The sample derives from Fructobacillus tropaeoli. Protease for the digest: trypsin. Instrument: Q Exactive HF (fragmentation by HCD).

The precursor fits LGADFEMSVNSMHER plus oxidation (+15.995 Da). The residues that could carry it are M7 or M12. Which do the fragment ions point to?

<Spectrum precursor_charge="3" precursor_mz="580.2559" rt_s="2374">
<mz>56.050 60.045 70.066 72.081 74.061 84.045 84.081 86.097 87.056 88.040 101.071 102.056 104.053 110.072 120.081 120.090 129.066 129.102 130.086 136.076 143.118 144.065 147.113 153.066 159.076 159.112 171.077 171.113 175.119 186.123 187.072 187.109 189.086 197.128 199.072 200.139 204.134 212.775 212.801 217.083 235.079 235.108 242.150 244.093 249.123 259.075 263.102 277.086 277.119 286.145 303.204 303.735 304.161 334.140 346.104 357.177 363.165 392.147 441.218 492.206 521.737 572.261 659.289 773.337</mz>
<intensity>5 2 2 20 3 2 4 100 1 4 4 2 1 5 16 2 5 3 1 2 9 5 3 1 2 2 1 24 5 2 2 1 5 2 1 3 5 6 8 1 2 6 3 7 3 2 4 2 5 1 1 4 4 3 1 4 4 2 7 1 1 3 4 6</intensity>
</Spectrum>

Site assignment: M7 (LGADFEM[Oxidation]SVNSMHER). Placement on M7 fits y4 at 572.261, y5 at 659.289 and y6 at 773.337; placement on M12 does not.

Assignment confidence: 0.99
Assignments:
60.045: immonium S
72.081: immonium V
84.045: immonium E-H2O
86.097: immonium L/I
87.056: immonium N
88.040: immonium D
101.071: int GA-CO
102.056: immonium E
104.053: immonium M
110.072: immonium H
120.081: immonium F
129.066: int GA
143.118: a2
159.076: int AD-CO
159.112: int SV-CO
171.113: b2
175.119: y1
187.072: int AD
187.109: int SV
235.108: int DF-CO
242.150: b3
244.093: int GAD
249.123: int FE-CO
259.075: int EM[Oxidation]-H2O
263.102: int DF
277.086: int EM[Oxidation]
277.119: int FE
304.161: y2
334.140: int ADF
357.177: b4
392.147: int DFE
441.218: y3
572.261: y4
659.289: y5
773.337: y6